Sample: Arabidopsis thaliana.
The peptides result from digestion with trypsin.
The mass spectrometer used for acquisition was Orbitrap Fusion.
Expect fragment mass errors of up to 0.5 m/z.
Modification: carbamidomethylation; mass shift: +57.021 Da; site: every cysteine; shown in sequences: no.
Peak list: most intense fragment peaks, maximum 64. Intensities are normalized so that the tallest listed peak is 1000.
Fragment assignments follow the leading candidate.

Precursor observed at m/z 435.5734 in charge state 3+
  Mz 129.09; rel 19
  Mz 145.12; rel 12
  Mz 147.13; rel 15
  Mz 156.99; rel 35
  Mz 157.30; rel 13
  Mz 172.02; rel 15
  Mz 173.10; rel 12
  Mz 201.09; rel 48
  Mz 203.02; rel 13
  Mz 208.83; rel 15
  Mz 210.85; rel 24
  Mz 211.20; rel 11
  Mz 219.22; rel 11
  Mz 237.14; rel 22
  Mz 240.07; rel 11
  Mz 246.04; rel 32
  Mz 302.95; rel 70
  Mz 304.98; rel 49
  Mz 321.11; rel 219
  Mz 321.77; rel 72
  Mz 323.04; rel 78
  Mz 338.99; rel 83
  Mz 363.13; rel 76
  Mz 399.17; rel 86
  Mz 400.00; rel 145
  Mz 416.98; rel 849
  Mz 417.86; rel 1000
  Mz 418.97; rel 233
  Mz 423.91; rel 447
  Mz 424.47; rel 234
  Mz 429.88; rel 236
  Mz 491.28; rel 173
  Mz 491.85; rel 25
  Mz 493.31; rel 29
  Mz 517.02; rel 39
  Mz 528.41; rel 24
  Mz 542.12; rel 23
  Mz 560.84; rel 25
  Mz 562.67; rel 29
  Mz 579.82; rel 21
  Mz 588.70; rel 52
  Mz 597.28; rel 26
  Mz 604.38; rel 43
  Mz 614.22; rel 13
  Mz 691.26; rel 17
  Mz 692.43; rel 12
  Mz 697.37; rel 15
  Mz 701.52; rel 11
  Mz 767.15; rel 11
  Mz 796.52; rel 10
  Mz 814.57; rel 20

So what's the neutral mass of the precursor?
It is 1303.698 Da, since (m/z − 1.00728) × 3 gives that value.

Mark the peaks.
302.95: y5++
363.13: y3+
399.17: b7-H2O++ or b7-NH3++
429.88: prec-H2O+++
491.28: y4+
604.38: y5+
814.57: b7+

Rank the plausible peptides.
KKVEESLQSEK [0.99]